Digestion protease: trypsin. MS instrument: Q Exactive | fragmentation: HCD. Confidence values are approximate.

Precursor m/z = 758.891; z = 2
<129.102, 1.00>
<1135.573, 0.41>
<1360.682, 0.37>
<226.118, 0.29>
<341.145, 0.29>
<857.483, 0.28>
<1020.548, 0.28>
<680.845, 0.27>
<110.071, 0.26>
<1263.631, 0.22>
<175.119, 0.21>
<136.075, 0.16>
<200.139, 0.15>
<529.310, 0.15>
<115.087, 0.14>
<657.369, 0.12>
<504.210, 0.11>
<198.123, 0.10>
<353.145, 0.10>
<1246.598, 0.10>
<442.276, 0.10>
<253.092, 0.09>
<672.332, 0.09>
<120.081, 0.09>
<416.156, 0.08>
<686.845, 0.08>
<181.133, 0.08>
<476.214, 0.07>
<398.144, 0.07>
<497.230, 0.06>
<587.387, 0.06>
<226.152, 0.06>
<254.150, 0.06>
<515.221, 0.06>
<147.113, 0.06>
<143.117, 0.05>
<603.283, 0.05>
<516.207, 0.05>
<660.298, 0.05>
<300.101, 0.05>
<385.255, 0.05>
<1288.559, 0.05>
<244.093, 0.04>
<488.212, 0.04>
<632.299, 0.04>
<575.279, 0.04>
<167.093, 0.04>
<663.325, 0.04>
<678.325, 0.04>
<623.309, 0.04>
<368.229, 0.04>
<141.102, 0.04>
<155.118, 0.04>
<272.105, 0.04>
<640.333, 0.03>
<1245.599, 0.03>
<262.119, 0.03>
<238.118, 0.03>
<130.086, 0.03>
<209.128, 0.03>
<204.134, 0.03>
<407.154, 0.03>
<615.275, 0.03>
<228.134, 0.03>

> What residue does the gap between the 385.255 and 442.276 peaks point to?
The gap equals 57.021 and corresponds to glycine (G), which has a residue mass of 57.021.

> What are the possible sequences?
  [+57.0215]-VPQDYVTQSGPLR, probability 85%
  another sequence or form, probability 15%

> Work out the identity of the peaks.
m/z 175.119: y(1)
m/z 385.255: y(3)
m/z 442.276: y(4)
m/z 529.310: y(5)
m/z 657.369: y(6)
m/z 857.483: y(8)
m/z 1020.548: y(9)
m/z 1135.573: y(10)
m/z 1263.631: y(11)
m/z 1360.682: y(12)
m/z 680.845: y(12)++
m/z 254.150: b(2)
m/z 497.230: b(4)
m/z 660.298: b(5)
m/z 368.229: y(3)-NH3
m/z 1246.598: y(11)-NH3
m/z 623.309: y(11)-H2O++
m/z 672.332: y(12)-NH3++
m/z 129.102: a(1)
m/z 226.152: a(2)
m/z 632.299: a(5)
m/z 198.123: internal PQ-CO
m/z 226.118: internal PQ
m/z 244.093: internal QD
m/z 341.145: internal PQD
m/z 407.154: internal QDY
m/z 504.210: internal PQDY
m/z 136.075: immonium Y

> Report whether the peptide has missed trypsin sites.
No.

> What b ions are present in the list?
b2, b4 and b5.

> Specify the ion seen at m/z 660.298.
That peak, m/z 660.298, is b(5): the first 5 residues (VPQDY), charge 1+.